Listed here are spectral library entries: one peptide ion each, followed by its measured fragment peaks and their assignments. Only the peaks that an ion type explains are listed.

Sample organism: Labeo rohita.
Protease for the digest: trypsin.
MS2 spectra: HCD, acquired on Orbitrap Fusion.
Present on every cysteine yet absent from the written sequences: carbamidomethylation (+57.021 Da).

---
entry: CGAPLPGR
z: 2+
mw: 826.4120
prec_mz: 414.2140
mz: [127.09, 133.04, 155.08, 158.09, 169.10, 175.12, 183.15, 190.06, 211.14, 218.06, 270.17, 289.09, 312.16, 329.19, 442.27, 539.32, 610.36, 667.38]
int: [10, 14, 7, 5, 5, 30, 17, 8, 5, 57, 9, 45, 29, 57, 8, 100, 13, 17]
label: ["PG-CO internal", "a1", "PG internal", "y1-NH3", "AP internal", "y1", "PL-CO internal", "a2", "PL internal", "b2", "y5++", "b3", "y3-NH3", "y3", "y4", "y5", "y6", "y7"]
Confidence: near certain

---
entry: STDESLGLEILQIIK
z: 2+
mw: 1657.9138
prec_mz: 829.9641
mz: [129.10, 147.11, 260.20, 286.10, 304.11, 501.33, 856.54, 969.61, 1026.64, 1139.72]
int: [15, 11, 13, 19, 18, 26, 28, 20, 100, 34]
label: ["y1-H2O", "y1", "y2", "b3-H2O", "b3", "y4", "y7", "y8", "y9", "y10"]
Confidence: near certain

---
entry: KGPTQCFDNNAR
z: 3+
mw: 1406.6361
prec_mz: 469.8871
mz: [101.07, 120.08, 133.04, 175.12, 186.12, 360.20, 474.24, 512.28, 589.27, 672.31]
int: [11, 100, 26, 43, 11, 18, 35, 16, 46, 16]
label: ["Imm-Q", "Imm-F", "Imm-C(cam)", "y1", "b2", "y3", "y4", "b5", "y5", "b6"]
Confidence: near certain

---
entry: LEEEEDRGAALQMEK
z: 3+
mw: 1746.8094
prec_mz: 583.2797
mz: [101.07, 102.05, 129.10, 130.09, 147.11, 215.14, 243.13, 258.14, 276.15, 407.19, 502.27, 559.78, 560.28, 624.30, 679.82, 688.82, 719.37, 744.34, 744.84, 753.34, 808.86, 809.36, 817.87, 818.37, 1100.48]
int: [11, 12, 38, 16, 34, 100, 49, 18, 19, 20, 11, 10, 10, 14, 6, 21, 8, 16, 20, 95, 13, 20, 60, 74, 16]
label: ["Imm-Q", "Imm-E", "y1-H2O", "y1-NH3", "y1", "a2", "b2", "y2-H2O", "y2", "y3", "y9++", "y10++", "y10++ iso1", "y11++", "y12-H2O++", "y12++", "y6", "y13-H2O++", "y13-H2O++ iso1", "y13++", "y14-H2O++", "y14-NH3++", "y14++", "y14++ iso1", "b10"]
Confidence: near certain

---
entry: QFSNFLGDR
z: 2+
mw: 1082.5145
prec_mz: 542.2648
mz: [101.07, 120.08, 175.12, 202.08, 248.14, 258.12, 259.10, 276.13, 330.14, 345.15, 346.14, 347.16, 349.15, 460.18, 460.25, 533.25, 607.32, 704.33, 721.35, 791.36, 808.39, 955.45]
int: [7, 48, 48, 15, 34, 18, 11, 10, 5, 6, 7, 73, 7, 8, 52, 100, 28, 5, 27, 13, 92, 16]
label: ["a1", "Imm-F", "y1", "SN internal", "a2", "b2-H2O", "b2-NH3", "b2", "y3-NH3", "b3-H2O", "b3-NH3", "y3", "FSN internal", "b4-NH3", "y4", "parent-H2O++", "y5", "y6-NH3", "y6", "y7-NH3", "y7", "y8"]
Confidence: near certain